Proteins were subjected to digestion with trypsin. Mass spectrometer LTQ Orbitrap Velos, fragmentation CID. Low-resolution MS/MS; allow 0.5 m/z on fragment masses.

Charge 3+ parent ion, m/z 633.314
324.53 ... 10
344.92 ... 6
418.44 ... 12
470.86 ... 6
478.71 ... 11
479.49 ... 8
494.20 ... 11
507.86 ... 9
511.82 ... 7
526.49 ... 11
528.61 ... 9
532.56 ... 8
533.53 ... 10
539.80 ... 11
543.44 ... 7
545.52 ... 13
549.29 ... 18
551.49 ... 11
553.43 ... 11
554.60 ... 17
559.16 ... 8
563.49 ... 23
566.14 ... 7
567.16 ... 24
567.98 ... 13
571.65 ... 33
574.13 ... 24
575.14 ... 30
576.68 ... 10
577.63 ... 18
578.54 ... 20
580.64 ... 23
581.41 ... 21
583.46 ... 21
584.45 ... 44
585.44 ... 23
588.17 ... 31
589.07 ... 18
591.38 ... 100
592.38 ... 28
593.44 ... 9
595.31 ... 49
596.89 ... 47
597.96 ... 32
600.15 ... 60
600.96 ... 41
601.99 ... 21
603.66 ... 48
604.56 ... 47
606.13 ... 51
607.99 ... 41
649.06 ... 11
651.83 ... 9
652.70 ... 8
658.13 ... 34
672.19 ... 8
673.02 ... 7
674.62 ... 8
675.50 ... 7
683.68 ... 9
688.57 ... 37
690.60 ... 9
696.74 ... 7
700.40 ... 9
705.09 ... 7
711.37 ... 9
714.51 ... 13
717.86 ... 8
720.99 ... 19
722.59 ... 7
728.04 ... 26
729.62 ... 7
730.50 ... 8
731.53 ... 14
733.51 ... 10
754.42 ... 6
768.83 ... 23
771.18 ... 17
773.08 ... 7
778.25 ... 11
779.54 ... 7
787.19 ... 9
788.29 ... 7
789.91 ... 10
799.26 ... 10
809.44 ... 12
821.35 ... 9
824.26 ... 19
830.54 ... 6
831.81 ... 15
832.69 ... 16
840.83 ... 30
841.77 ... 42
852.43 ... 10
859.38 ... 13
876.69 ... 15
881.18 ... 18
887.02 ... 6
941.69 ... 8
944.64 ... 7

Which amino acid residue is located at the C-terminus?
K = lysine.

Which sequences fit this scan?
{"HGKLDHPGDM(ox)VYAKDAK": "95%"}

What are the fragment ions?
y(11)^2	606.13
y(16)^2	881.18
b(16)^2	876.69
y(15)^2	852.43
b(6)^2	344.92

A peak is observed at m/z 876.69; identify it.
m/z 876.69 is assigned as b(16)^2, that is, the first 16 residues (HGKLDHPGDMVYAKDA), charge 2+.

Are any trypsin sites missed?
It contains 2, located after K3 and K14.